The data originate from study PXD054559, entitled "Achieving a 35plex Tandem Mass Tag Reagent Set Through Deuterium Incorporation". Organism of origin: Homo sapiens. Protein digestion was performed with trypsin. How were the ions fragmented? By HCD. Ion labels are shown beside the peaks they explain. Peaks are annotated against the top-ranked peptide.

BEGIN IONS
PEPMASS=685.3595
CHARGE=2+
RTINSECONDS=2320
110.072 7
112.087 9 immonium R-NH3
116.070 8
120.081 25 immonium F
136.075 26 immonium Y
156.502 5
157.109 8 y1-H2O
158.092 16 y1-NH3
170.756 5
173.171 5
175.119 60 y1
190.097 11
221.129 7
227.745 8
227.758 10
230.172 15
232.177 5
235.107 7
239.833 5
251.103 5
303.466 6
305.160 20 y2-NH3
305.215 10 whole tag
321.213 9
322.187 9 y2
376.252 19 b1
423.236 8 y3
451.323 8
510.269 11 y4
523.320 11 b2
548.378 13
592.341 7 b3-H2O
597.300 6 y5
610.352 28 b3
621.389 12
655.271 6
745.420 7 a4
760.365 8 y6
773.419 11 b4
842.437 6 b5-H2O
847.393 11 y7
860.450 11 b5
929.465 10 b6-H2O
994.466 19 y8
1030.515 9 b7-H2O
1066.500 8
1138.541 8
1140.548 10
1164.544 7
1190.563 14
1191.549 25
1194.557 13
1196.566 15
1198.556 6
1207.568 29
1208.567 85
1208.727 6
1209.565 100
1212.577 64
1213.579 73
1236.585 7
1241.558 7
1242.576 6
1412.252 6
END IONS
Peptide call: [TMTpro]-AFSYSSTFR
P(correct): 99%
Mods: a TMTpro tag on the N-terminus | Calculated monoisotopic mass: 1368.6999 Da | Intensity explained: 36% | Bond coverage: 8 of 8 | Taxon: Homo sapiens | Residues the ladder does not order: none